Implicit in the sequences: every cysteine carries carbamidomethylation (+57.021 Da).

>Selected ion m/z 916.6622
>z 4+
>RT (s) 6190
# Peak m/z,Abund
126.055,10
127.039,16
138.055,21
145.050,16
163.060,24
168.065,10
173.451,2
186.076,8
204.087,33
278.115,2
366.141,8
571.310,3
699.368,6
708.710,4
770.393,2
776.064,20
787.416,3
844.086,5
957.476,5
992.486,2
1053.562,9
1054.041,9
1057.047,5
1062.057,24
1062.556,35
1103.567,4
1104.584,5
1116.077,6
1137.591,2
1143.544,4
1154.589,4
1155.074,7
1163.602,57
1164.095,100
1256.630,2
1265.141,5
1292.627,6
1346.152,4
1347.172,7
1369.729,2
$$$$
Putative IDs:
* VDKDLQSLEDILHQVEN[Glycan:HexNAc2Hex7]K: fairly confident
Mods: an N-glycan of composition HexNAc2Hex7 on N17
Chemical formula: C149H247N27O78
Calculated mass: 3662.6191 Da
Mass error: +0.2 ppm
Source protein: Fibrinogen gamma chain (FGG, P02679)
Annotated peaks: 571.31 is b5, 699.37 is b6, 1143.54 is b10, 1256.63 is b11, 1369.73 is b12, 138.06 is oxonium HexNAc fragment, 168.07 is oxonium HexNAc-2H2O, 186.08 is oxonium HexNAc-H2O, 204.09 is oxonium HexNAc, 366.14 is oxonium HexHexNAc, 776.06 is Y1^3, 1062.06 is Y0^2, 1163.60 is Y1^2, 1265.14 is Y2^2, 1346.15 is Y3^2, 1062.56 is Y0^2+i, 1164.10 is Y1^2+i

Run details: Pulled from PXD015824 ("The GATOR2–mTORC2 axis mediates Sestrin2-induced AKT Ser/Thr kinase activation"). The sample was prepared from Homo sapiens. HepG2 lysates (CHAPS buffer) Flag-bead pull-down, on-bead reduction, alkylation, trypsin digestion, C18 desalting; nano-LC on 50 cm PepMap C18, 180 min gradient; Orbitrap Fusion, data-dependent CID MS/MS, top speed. Sample details: strain: HepG2; material: cell lysate; extract: anti-Flag pull-down; time: 24 h after adenovirus. Digested with trypsin. Precursors were fragmented using HCD; instrument: Orbitrap Fusion.